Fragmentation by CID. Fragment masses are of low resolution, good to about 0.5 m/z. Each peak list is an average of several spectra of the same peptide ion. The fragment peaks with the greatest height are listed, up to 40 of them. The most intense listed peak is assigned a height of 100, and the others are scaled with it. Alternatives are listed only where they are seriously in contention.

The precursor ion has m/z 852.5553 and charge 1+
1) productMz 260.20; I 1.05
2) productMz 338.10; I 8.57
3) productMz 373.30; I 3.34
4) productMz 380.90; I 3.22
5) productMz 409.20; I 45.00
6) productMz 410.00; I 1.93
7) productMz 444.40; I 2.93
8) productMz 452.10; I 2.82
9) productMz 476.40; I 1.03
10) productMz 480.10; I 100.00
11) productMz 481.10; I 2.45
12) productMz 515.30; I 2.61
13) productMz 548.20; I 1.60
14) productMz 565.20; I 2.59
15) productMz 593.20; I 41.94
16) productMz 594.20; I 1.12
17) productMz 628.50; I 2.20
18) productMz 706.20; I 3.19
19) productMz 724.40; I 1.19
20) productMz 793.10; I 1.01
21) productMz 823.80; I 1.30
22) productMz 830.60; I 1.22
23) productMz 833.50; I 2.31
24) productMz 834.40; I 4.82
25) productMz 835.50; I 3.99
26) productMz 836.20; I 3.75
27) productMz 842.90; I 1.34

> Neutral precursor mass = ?
Computed: 851.548 Da. Method: (m/z − 1.00728) × 1.

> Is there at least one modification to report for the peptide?
Yes, the peptide has cyclisation to pyroglutamate on Q1.

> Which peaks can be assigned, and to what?
| m/z | ion |
|---|---|
| 515.30 | y5 |
| 338.10 | b3 +Q[Gln->pyro-Glu]IL |
| 409.20 | b4 +A |
| 480.10 | b5 +A |
| 593.20 | b6 +L |
| 481.10 | b5 isotope |
| 594.20 | b6 isotope |

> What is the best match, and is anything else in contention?
Q[Gln->pyro-Glu]ILAALIK
ID confidence: 0.99

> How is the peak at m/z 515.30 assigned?
It is y5 at m/z 515.30: the last 5 residues (AALIK), charge 1+.